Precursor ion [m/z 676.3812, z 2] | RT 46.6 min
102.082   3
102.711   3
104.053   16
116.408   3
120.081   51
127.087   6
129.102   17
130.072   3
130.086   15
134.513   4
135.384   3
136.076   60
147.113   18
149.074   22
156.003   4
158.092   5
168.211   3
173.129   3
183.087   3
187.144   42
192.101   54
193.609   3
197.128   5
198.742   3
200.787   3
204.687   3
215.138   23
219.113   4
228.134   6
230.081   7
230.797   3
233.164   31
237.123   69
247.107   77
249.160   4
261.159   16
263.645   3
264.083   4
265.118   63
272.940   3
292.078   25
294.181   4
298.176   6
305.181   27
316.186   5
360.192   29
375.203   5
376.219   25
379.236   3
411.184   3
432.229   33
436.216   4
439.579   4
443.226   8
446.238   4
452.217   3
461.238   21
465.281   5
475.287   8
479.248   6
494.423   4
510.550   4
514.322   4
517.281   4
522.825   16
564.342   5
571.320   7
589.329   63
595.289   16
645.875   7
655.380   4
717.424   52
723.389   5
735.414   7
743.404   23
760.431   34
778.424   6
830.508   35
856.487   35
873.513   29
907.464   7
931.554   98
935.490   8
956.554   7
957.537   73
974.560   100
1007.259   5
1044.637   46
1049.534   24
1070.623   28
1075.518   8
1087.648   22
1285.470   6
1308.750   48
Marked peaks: 974.560 [y9], 247.107 [b2-H2O], 957.537 [y9-NH3], 237.123 [a2], 265.118 [b2], 589.329 [y6], 136.076 [imm(Y)], 187.144 [int(TI-CO)], 856.487 [y8-NH3], 760.431 [y7], 873.513 [y8], 360.192 [b3-H2O], 1070.623 [y10-NH3], 305.181 [y3], 376.219 [y4], 215.138 [int(TI)], 743.404 [y7-NH3], 1087.648 [y10], 461.238 [b4-H2O], 147.113 [y1], 129.102 [y1-H2O], 130.086 [y1-NH3], 475.287 [y5], 571.320 [y6-H2O], 956.554 [y9-H2O], 228.134 [int(VAG)], 298.176 [int(TIT-H2O)], 479.248 [b4], 316.186 [int(TIT)], 197.128 [int(TI-H2O)]
Candidate: YTITLK(+43.01)NVAGTK (prob. 0.90)
Modifications: carbamylation on K6 | Elemental formula: C60H102N16O19 | Monoisotopic mass: 1350.7507 Da | Mass error: -2.1 ppm | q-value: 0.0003 | Protein match: Titin (Ttn, A2ASS6) | Species: Mus musculus | Measured neutral mass: 1350.748 Da

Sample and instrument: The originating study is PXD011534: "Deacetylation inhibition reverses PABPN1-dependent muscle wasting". Taxonomy: Mus musculus. Sample conditions: genotype: PABPN1 knockdown (shRNA); extract: acetyl-lysine peptide enrichment. The digest was prepared with trypsin. What were the spectra measured on? Q Exactive.